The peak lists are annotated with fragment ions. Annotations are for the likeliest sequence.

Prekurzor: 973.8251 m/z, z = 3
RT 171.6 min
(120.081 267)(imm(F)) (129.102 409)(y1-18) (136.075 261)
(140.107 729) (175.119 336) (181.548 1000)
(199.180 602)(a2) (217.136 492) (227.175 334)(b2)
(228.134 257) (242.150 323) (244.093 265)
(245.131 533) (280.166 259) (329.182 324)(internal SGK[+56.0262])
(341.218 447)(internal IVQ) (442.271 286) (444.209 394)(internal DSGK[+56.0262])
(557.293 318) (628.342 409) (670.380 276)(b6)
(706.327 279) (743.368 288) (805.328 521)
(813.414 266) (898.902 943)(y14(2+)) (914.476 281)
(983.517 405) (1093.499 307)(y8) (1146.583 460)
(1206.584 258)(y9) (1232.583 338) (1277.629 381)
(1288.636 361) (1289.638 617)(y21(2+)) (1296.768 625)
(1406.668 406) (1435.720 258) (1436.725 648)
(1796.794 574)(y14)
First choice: ILDSGK[+56.0262]IVQIPFC[+57.0215]GEIDC[+57.0215]EDWIKK
How sure: 0.40
Other contenders: -

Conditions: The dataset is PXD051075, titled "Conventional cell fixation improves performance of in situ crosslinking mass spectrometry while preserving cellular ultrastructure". The study covers Escherichia coli and Homo sapiens. Conditions of this sample: strain: A549; material: cells; treatment: 4% formaldehyde fixation; dose: 1 mM labeling reagent; time: 30 min labeling; medium: Ham's F-12K with 10% FBS. Proteins were proteolysed with trypsin. Spectra were acquired by HCD fragmentation; the instrument was Orbitrap Eclipse.